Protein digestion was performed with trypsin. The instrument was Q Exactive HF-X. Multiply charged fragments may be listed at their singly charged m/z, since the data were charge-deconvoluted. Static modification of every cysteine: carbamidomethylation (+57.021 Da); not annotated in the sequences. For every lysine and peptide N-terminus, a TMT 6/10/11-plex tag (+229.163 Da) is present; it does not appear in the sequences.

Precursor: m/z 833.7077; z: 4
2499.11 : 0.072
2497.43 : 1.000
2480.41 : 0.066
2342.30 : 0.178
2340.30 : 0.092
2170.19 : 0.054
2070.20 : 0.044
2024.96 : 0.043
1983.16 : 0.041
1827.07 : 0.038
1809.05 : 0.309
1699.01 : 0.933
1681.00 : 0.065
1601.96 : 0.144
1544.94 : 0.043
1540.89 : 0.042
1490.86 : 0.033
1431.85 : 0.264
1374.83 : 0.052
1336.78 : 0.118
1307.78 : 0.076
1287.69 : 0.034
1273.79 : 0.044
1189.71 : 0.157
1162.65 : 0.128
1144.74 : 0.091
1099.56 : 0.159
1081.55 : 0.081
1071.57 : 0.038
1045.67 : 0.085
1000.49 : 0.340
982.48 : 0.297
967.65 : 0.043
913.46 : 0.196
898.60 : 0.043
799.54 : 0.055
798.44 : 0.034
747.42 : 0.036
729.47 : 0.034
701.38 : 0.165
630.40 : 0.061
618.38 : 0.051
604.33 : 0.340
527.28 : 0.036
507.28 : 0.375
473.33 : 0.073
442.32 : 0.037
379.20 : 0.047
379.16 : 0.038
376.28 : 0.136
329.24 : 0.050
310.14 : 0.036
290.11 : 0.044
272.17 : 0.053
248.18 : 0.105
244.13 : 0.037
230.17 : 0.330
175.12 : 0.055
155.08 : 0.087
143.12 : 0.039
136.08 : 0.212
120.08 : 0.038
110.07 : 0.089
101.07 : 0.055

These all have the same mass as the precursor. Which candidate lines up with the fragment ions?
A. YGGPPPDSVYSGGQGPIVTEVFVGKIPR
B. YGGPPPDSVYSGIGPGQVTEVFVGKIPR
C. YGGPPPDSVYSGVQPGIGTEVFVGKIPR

Answer: C
The number of matched b and y ions is 18 for A, 19 for B and 22 for C.

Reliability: 0.99
Matched peaks: 101.07: immonium Q, 120.08: immonium F, 136.08: immonium Y, 155.08: GP internal, 175.12: y1, 230.17: whole tag, 244.13: SGV internal, 272.17: y2, 310.14: PPD internal, 507.28: b3, 604.33: b4, 701.38: b5, 798.44: b6, 799.54: y5, 898.60: y6, 913.46: b7, 982.48: b8-H2O, 1000.49: b8, 1045.67: y7, 1071.57: a9, 1081.55: b9-H2O, 1099.56: b9, 1144.74: y8, 1273.79: y9, 1374.83: y10, 1431.85: y11, 1544.94: y12, 1601.96: y13, 1681.00: y14-H2O, 1699.01: y14, 1809.05: y15-H2O, 1827.07: y15, 1983.16: y17, 2070.20: y18